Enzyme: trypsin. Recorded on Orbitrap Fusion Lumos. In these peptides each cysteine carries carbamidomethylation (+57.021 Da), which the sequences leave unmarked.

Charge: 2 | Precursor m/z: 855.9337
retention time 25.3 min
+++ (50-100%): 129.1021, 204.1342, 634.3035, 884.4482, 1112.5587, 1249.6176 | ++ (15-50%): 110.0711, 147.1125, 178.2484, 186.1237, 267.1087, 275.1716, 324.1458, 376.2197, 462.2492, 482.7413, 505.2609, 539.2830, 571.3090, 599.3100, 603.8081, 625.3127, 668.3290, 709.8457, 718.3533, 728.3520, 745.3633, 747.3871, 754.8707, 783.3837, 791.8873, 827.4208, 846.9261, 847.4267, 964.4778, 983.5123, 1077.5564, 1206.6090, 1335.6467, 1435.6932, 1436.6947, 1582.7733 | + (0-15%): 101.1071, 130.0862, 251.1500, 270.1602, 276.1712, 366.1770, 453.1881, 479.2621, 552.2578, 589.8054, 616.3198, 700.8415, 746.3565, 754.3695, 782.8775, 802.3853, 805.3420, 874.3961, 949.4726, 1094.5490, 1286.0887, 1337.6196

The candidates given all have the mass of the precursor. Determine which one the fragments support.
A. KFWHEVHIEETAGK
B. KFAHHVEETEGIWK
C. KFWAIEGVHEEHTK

Option A.

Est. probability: 99%
Marked peaks: 101.1071 [a1]; 110.0711 [imm. H]; 129.1021 [y1-H2O]; 130.0862 [y1-NH3]; 147.1125 [y1]; 186.1237 [y2-H2O]; 204.1342 [y2]; 251.1500 [int HI]; 267.1087 [int HE]; 275.1716 [y3]; 276.1712 [b2]; 324.1458 [int WH]; 366.1770 [int HEV]; 376.2197 [y4]; 453.1881 [int WHE]; 462.2492 [b3]; 479.2621 [int EVHI]; 482.7413 [b7^2]; 505.2609 [y5]; 539.2830 [b8^2]; 552.2578 [int WHEV]; 599.3100 [b4]; 603.8081 [b9^2]; 625.3127 [y11^2]; 634.3035 [y6]; 668.3290 [b10^2]; 709.8457 [b11-H2O^2]; 718.3533 [y12^2]; 728.3520 [b5]; 745.3633 [b12-H2O^2]; 747.3871 [y7]; 754.3695 [b12^2]; 754.8707 [b12^2 isotope]; 782.8775 [b13^2]; 783.3837 [b13^2 isotope]; 791.8873 [y13^2]; 827.4208 [b6]; 846.9261 [precursor-H2O^2]; 847.4267 [precursor-NH3^2]; 884.4482 [y8]; 964.4778 [b7]; 983.5123 [y9]; 1077.5564 [b8]; 1094.5490 [y10-H2O]; 1112.5587 [y10]; 1206.6090 [b9]; 1249.6176 [y11]; 1335.6467 [b10]; 1435.6932 [y12]; 1436.6947 [b11]; 1582.7733 [y13]